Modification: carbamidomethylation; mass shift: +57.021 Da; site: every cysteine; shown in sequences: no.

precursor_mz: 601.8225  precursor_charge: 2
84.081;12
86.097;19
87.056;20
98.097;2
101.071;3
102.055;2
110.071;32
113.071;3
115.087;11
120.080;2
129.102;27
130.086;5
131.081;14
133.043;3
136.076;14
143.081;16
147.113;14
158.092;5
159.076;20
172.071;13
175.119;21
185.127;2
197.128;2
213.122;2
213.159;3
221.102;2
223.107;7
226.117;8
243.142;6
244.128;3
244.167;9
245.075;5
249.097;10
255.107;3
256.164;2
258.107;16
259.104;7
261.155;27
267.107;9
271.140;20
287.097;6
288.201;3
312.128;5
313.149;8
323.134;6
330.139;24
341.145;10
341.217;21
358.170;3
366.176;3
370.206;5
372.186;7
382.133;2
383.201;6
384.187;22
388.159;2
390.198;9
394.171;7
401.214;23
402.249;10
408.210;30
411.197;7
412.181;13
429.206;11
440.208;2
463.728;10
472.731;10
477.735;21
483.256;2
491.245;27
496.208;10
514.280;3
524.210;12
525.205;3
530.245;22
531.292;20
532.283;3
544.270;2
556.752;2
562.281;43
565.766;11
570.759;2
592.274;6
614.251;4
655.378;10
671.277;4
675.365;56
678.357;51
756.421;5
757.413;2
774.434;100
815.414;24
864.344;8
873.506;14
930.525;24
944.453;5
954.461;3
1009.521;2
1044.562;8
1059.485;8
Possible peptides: {"ASNGVVLATENK": "99%"}
Modifications: none; Error: +0.2 ppm; Bond coverage: 10 of 11; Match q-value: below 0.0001; Precursor neutral mass: 1201.630 Da; Order not shown by the fragments: A1-S2
Ions assigned: immonium K-NH3 = 84.081 | immonium L/I = 86.097 | immonium N = 87.056 | immonium E = 102.055 | y1-H2O = 129.102 | y1-NH3 = 130.086 | a2 = 131.081 | y1 = 147.113 | b2 = 159.076 | y2-NH3 = 244.128 | b3-H2O = 255.107 | internal-GVV = 256.164 | internal-SNG = 259.104 | y2 = 261.155 | internal-NGV = 271.140 | b4-H2O = 312.128 | b4 = 330.139 | internal-SNGV = 358.170 | internal-NGVV = 370.206 | y3-H2O = 372.186 | y3 = 390.198 | a5 = 401.214 | b5-H2O = 411.197 | b5-NH3 = 412.181 | b5 = 429.206 | y4 = 491.245 | y5-H2O = 544.270 | y5 = 562.281 | y6 = 675.365 | y7-H2O = 756.421 | y7-NH3 = 757.413 | y7 = 774.434 | y8 = 873.506 | y9 = 930.525 | y10 = 1044.562
Likely also present: AADEHFENLR, 2+, precursor 601.28. Ions: b2 = 143.081 | y1 = 175.119 | b3 = 258.107 | y2 = 288.201 | b5 = 524.210 | b6 = 671.277 | y5 = 678.357 | y6 = 815.414 | y7 = 944.453 | y8 = 1059.485

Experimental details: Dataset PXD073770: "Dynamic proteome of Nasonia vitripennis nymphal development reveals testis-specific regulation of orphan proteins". Taxonomy: Nasonia vitripennis. Proteolysis: trypsin. Note that the instrument was Q Exactive HF.